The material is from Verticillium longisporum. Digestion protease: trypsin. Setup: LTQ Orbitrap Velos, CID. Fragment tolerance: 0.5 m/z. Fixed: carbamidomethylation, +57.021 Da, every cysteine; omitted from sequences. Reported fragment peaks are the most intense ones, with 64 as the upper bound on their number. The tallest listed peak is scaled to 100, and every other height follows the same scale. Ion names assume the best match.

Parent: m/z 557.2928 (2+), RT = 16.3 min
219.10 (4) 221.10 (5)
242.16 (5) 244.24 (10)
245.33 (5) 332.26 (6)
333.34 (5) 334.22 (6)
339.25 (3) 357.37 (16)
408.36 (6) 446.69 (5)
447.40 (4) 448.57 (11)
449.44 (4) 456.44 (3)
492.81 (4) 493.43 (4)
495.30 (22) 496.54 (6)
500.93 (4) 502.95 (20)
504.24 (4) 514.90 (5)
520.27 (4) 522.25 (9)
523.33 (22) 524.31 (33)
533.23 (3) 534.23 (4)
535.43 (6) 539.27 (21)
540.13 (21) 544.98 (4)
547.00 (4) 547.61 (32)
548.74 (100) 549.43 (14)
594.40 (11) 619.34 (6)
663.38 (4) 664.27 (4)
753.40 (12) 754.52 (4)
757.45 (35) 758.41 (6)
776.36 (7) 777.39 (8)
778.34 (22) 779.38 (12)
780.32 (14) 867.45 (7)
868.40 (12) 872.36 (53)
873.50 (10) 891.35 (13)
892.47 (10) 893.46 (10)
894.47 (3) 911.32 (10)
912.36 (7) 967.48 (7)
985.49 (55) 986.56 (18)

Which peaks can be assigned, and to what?
408.36 [y4], 495.30 [y5 +S], 594.40 [y6 +V], 757.45 [y7 +Y], 872.36 [y8 +D], 985.49 [y9 +L], 493.43 [y9(2+)], 242.16 [b2 +KL], 357.37 [b3 +D], 520.27 [b4 +Y], 619.34 [b5 +V], 339.25 [b3-18], 776.36 [b7-17], 548.74 [precursor-18(2+)], 758.41 [y7+i], 873.50 [y8+i], 986.56 [y9+i]

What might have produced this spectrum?
KLDYVSSSSK
P(correct): 0.99